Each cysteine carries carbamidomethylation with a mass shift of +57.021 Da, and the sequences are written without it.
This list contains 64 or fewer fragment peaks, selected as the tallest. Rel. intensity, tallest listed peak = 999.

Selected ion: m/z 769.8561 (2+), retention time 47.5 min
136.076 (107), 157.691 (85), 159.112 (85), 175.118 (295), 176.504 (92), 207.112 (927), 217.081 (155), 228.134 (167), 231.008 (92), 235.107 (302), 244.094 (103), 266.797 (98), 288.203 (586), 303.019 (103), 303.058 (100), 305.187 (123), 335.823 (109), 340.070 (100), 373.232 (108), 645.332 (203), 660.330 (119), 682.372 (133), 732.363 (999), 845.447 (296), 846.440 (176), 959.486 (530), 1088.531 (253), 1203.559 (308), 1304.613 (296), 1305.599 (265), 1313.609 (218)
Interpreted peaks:
175.118: y1
207.112: a2
217.081: internal-TD
228.134: internal-NI
235.107: b2
244.094: internal-EN
288.203: y2
645.332: y5
732.363: y6
845.447: y7
959.486: y8
1088.531: y9
1203.559: y10
1304.613: y11
Call: SFTDENISNQDLR (very strong, 99%)
Modifications: none
Calculated mass: 1537.7009 Da
Cleavages seen: 9 of 12
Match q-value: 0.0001
Species: Homo sapiens
Specificity: one end was not made by the enzyme
Order not fixed by the main ion series: S1-F2, N9-D11

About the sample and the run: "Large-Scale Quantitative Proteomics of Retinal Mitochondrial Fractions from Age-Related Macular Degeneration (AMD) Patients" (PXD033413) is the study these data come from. The analysed material came from Homo sapiens. Recorded for this sample: material: retinal pigment epithelium, organelle-enriched fraction; clinical group: early AMD (Minnesota Grading System stage 2). The protein sample was treated with trypsin for digestion. The instrument used was Orbitrap Fusion Lumos.